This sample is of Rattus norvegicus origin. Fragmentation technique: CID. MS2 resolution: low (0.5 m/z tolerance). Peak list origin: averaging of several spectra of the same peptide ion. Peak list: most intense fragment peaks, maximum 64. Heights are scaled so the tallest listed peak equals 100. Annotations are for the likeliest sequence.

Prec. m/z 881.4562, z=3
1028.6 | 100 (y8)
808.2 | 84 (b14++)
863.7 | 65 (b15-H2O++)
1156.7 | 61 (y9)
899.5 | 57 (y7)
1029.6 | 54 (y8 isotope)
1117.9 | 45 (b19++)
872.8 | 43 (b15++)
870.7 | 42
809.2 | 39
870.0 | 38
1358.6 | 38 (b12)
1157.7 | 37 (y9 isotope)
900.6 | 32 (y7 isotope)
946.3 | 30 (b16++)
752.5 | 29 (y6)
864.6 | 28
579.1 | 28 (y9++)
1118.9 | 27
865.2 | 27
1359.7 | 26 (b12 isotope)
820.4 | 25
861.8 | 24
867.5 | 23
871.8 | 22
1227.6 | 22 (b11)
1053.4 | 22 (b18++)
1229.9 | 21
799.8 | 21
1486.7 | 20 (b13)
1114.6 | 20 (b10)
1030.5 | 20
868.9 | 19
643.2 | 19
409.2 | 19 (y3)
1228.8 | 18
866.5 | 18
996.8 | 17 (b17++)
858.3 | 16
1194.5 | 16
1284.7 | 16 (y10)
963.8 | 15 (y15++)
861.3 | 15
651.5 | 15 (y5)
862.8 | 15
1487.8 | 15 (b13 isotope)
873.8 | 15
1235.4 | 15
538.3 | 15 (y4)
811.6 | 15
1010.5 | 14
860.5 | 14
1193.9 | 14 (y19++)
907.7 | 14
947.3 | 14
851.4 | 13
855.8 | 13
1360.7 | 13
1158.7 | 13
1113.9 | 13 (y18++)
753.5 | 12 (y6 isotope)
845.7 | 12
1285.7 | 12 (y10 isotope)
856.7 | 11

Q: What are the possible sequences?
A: ANAC(cam)NSVIRQLMKKEFTLEFSR
Estimated probability: 99%